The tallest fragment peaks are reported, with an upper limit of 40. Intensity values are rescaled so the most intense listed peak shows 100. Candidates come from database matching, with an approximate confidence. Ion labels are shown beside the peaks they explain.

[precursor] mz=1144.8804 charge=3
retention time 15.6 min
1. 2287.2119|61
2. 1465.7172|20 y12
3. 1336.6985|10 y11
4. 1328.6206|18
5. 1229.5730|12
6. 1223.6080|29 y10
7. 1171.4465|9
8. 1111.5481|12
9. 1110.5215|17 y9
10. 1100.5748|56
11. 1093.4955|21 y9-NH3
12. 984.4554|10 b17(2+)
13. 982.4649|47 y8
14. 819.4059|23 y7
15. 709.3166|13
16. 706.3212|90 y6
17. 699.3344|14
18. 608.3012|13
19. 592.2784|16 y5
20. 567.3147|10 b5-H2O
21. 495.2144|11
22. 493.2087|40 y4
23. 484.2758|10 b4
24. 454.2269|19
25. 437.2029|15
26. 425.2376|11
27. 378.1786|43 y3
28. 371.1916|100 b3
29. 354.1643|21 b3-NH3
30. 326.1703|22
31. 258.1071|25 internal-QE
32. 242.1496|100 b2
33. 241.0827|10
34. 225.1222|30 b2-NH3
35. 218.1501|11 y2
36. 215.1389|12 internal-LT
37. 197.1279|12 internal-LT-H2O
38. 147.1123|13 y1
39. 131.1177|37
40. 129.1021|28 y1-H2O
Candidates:
1. LQELTVC[Carbamidomethyl]SEDNVDVHDIELLQYINVDC[Carbamidomethyl]AK (prob. 99%)
Modified residues: carbamidomethylation on C7 and carbamidomethylation on C27
Precursor mass error: -0.9 ppm
Intensity explained: 69%
Bonds covered: 15 of 28
Measured neutral mass: 3431.619 Da
Stretches of unproven order: L1-Q2, T5-I17

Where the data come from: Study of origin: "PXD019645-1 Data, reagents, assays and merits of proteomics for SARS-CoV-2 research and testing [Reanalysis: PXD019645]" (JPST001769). The peptides result from digestion with trypsin. The experiment used Orbitrap Fusion Lumos as its mass spectrometer.